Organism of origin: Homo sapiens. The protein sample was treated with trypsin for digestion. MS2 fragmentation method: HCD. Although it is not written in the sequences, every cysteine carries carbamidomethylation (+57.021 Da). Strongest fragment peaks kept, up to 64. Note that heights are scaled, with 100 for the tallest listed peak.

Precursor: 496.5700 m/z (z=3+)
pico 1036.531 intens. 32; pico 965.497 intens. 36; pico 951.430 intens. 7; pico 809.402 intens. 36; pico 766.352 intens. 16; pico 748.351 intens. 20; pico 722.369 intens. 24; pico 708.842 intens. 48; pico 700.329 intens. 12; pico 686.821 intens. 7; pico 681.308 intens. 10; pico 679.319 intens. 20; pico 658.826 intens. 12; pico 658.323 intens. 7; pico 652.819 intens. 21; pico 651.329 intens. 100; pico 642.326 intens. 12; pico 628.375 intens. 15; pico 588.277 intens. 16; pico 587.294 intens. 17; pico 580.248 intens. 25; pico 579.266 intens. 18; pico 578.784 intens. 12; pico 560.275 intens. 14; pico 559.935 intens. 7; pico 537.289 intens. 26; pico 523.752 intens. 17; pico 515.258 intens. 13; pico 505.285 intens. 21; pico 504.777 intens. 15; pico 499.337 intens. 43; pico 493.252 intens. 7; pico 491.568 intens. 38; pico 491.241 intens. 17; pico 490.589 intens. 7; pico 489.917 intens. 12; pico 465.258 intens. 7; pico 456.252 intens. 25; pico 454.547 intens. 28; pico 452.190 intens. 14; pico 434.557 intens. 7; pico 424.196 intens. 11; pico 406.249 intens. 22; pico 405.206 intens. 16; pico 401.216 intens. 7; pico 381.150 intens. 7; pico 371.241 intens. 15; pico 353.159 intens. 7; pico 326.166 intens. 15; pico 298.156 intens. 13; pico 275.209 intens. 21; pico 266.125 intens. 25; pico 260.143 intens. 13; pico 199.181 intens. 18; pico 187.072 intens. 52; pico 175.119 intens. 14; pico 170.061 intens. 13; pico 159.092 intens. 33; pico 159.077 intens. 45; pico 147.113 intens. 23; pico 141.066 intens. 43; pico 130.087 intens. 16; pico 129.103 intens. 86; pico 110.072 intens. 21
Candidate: ADAGHAGVSANMMKK (0.90)
Error: -9.3 ppm
Bonds covered: 13 of 14
Organism: Homo sapiens
Measured neutral mass: 1486.688 Da
Order taken from the database: A3-G4
Ions assigned:
147.113  y1
275.209  y2
406.249  y3
537.289  y4
651.329  y5
722.369  y6
809.402  y7
405.206  y7++
965.497  y9
1036.531  y10
587.294  y11++
434.557  y13+++
708.842  y14++
187.072  b2
452.190  b5
580.248  b7
679.319  b8
766.352  b9
951.430  b11
129.103  y1-H2O
130.087  y1-NH3
578.784  y11-NH3++
642.326  y13-H2O++
700.329  y14-NH3++
159.077  a2
424.196  a5
260.143  int(MK)
266.125  int(AGH)
381.150  int(DAGH)
110.072  imm. H